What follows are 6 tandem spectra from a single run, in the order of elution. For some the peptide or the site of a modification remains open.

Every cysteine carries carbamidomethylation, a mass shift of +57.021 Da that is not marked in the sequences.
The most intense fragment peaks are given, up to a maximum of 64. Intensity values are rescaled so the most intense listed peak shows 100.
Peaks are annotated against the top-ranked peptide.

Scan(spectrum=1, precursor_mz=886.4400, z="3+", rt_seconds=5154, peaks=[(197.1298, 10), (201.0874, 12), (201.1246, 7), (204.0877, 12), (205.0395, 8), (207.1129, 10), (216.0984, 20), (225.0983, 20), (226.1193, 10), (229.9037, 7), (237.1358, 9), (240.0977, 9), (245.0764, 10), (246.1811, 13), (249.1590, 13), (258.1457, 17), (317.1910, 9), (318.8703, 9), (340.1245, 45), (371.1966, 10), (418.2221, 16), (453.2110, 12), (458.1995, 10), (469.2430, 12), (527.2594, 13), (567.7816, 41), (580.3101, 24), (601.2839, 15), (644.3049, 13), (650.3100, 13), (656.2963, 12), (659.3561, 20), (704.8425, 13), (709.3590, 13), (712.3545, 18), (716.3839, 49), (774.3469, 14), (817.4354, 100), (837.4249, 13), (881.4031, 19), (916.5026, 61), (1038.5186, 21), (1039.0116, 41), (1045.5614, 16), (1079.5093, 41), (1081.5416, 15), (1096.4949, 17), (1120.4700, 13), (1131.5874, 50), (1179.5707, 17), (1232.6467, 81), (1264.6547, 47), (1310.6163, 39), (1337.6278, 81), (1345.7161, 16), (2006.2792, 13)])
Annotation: b_2 216.10, internal VTG 258.15, y_3 418.22, b_11++ 656.30, y_5 659.36, y_6 716.38, y_7 817.44, y_8 916.50, b_9 1096.49, y_10 1131.59, y_11 1232.65, y_12 1345.72
Suggested sequence: SQHQTKEEQSQITSQVTGQIGWR selected as M+1
How sure: 0.50
Other contenders: SQHQTKEEQSQ[Deamidated]ITSQVTGQIGWR (0.30); SQHQTKEEQ[Deamidated]SQITSQVTGQIGWR (0.05)
Measured neutral mass: 2656.298 Da (M+1 peak)

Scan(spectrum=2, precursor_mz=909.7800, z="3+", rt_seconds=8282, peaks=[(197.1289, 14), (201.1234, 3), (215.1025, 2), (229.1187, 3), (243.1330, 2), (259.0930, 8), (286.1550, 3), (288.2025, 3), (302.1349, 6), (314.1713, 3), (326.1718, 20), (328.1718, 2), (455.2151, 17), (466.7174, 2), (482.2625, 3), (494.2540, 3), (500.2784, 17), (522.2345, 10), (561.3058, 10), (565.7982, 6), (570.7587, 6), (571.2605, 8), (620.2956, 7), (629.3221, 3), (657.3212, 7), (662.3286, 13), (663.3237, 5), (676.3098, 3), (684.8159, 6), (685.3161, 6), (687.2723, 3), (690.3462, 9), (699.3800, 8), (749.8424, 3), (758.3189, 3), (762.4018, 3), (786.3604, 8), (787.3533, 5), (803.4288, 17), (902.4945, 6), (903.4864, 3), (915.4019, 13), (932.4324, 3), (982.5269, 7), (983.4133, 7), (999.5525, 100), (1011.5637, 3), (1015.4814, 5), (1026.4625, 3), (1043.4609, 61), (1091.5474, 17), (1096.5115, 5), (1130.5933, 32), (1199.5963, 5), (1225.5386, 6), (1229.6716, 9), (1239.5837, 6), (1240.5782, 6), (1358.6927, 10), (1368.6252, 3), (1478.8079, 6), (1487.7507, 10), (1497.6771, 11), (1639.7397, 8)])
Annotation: internal PV 197.13, internal VE-CO 201.12, internal VE 229.12, internal LE 243.13, internal EE 259.09, b_2 286.16, internal PVE 326.17, internal VMP 328.17, internal PVEE 455.22, b_4 494.25, y_8++ 500.28, b_8++ 522.23, y_4 561.31, y_9++ 565.80, b_9++ 570.76, b_9++ isotope 571.26, b_10++ 620.30, a_5 629.32, b_5 657.32, b_11-NH3++ 676.31, b_11++ 684.82, b_11++ isotope 685.32, y_5 690.35, b_6 786.36, y_6 803.43, y_7 902.49, b_7 915.40, y_8-NH3 982.53, y_8 999.55, b_8 1043.46, y_9 1130.59, y_10 1229.67, b_10 1239.58, b_10 isotope 1240.58, y_11 1358.69, b_11 1368.63, y_12 1487.75, b_12 1497.68
Suggested sequence: VWAHYEEQPVEEVMPVLEEKER selected as M+1
How sure: 0.90
Calculated monoisotopic mass: 2725.3058 Da | Measured neutral mass: 2726.318 Da (M+1 peak)

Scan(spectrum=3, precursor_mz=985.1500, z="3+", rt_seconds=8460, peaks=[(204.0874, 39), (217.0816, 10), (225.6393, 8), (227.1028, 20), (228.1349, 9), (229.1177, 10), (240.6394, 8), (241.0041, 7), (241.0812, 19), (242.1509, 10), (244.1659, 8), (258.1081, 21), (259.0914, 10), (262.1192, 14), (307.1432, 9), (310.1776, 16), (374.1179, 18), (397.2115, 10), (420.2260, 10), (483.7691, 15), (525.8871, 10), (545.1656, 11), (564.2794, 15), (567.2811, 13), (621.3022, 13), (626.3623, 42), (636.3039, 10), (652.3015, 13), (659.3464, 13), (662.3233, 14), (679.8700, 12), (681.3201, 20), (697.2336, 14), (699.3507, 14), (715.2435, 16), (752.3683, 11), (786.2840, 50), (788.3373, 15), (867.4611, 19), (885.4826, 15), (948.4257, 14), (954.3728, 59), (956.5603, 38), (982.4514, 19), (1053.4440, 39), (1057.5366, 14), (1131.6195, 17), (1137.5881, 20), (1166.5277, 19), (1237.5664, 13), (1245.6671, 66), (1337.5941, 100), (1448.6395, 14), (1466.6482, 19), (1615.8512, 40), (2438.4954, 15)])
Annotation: internal LGA 242.15, y_2 310.18, b_10-H2O++ 483.77, y_4 567.28, b_6 626.36, b_13++ 679.87, y_5 681.32, y_6 752.37, b_9-H2O 867.46, b_9 885.48, y_8 982.45, b_11 1131.62, b_12 1245.67, y_11 1337.59, y_12-H2O 1448.64, y_12 1466.65, b_15 1615.85
Suggested sequence: RLLGADSATVFNIQEPEEETANQEYK selected as M+1
How sure: 0.90
Calculated monoisotopic mass: 2951.4149 Da | Measured neutral mass: 2952.428 Da (M+1 peak)

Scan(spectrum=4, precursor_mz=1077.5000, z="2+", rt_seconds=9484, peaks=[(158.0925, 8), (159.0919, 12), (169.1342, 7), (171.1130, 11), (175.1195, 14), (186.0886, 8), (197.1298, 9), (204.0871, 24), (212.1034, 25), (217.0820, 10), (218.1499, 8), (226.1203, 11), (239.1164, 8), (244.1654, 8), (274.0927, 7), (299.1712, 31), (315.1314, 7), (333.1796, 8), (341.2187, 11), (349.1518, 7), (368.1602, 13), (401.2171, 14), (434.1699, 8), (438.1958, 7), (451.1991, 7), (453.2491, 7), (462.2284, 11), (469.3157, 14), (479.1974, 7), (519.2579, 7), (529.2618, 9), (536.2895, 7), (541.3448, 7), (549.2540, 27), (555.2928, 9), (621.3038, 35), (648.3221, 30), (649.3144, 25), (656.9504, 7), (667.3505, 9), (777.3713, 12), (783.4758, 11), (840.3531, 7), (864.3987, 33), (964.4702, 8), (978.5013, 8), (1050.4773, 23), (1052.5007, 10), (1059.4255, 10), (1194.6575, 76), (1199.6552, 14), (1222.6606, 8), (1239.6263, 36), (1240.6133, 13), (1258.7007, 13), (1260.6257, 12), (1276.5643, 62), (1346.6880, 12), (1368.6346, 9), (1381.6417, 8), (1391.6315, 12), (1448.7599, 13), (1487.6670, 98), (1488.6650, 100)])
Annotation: internal GQ-CO 158.09, W immonium 159.09, b_2 171.11, internal GQ 186.09, internal PN 212.10, internal SE 217.08, y_2 218.15, b_3 299.17, y_3 333.18, internal GQY 349.15, internal YGF 368.16, b_4 462.23, b_5 519.26, y_5 549.25, y_6 648.32, y_7 777.37, y_8 864.40, y_9 1050.48, y_11 1276.56, y_13 1487.67, b_13-NH3 1488.67
Suggested sequence: LGQYGFPNPEWSEVSEDAK selected as M+1
How sure: 0.90
Calculated monoisotopic mass: 2151.9749 Da | Measured neutral mass: 2152.985 Da (M+1 peak)

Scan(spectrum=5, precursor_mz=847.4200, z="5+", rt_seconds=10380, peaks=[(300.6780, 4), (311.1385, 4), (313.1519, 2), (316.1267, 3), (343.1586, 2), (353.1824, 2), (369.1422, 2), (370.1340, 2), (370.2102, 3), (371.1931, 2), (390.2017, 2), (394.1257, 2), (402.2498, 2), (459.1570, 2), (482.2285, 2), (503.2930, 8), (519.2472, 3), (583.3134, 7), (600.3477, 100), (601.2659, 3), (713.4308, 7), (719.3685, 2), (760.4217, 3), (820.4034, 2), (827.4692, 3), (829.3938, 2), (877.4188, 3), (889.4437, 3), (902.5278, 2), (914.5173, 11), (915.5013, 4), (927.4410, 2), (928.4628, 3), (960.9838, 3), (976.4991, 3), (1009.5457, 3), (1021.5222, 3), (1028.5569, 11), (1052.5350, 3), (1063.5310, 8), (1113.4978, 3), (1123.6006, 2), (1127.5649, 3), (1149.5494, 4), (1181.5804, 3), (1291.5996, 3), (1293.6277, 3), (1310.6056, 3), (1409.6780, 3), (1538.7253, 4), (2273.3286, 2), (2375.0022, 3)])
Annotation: y_5++ 300.68, internal PTN 313.15, internal NSN 316.13, y_3 402.25, y_4 503.29, y_5-NH3 583.31, y_5 600.35, y_6 713.43, y_7 827.47, y_8 914.52, b_8 927.44, y_9 1028.56, b_19-H2O++ 1113.50
Suggested sequence: QVKDNENVVN[Deamidated]EYSSELEKHQLYIDETVNSNIPTNLR
How sure: 0.20
Other contenders: QVKDNENVVNEYSSELEKHQLYIDETVNSNIPTNLR selected as M+1 (0.10); QVKDNENVVNEYSSELEKHQ[Deamidated]LYIDETVNSNIPTNLR (0.10); QVKDNEN[Deamidated]VVNEYSSELEKHQLYIDETVNSNIPTNLR (0.05)
Measured neutral mass: 4232.064 Da

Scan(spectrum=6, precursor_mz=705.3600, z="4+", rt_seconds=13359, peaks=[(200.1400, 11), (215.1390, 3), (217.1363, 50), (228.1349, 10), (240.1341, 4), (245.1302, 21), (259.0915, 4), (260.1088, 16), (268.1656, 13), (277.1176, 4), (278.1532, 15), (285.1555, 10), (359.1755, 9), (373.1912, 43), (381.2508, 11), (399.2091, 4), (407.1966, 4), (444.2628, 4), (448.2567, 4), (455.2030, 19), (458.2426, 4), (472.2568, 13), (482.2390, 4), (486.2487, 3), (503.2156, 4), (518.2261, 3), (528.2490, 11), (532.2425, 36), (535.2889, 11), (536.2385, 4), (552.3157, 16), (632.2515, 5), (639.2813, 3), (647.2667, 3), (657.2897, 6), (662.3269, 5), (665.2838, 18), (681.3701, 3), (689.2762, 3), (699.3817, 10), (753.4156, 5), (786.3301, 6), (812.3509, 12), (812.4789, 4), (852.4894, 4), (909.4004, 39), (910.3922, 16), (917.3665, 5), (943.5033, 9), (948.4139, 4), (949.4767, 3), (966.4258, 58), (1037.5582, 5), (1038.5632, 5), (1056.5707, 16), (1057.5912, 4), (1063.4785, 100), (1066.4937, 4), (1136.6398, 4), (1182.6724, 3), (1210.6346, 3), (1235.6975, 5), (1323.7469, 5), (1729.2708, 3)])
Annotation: internal QV-CO 200.14, a_2 217.14, internal QV 228.13, b_2 245.13, internal EE 259.09, y_4-NH3++ 260.11, internal LPG 268.17, internal FE 277.12, y_2 278.15, internal MQV 359.18, b_3 373.19, internal LPGL 381.25, y_3 407.20, a_4 444.26, y_7++ 455.20, internal MQVV 458.24, b_4 472.26, internal PFEE 503.22, y_4-H2O 518.23, internal PGPFE 528.25, y_9++ 532.24, y_4 536.24, y_5-H2O 647.27, internal PGPFEE 657.29, y_5 665.28, y_6 812.35, y_7 909.40, b_8 943.50, y_8-H2O 948.41, y_8 966.43, b_9-H2O 1038.56, b_9 1056.57, y_9 1063.48, b_11 1210.63, b_12 1323.75
Suggested sequence: IMQVVDEKLPGLLGN[Deamidated]FPGPFEEEMK
How sure: 0.75
Other contenders: IMQVVDEKLPGLLGNFPGPFEEEMK selected as M+1 (0.25)
Deamidation and a 13C precursor both add about 1 Da.
Measured neutral mass: 2817.411 Da

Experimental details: Sample species: Homo sapiens. The sample: material: colon mucosa biopsy (sigmoid); clinical group: healthy control; method: nanoLC C18, Q Exactive Plus, positive DDA, label-free. Cleavage enzyme: trypsin. Method used for fragmentation: HCD.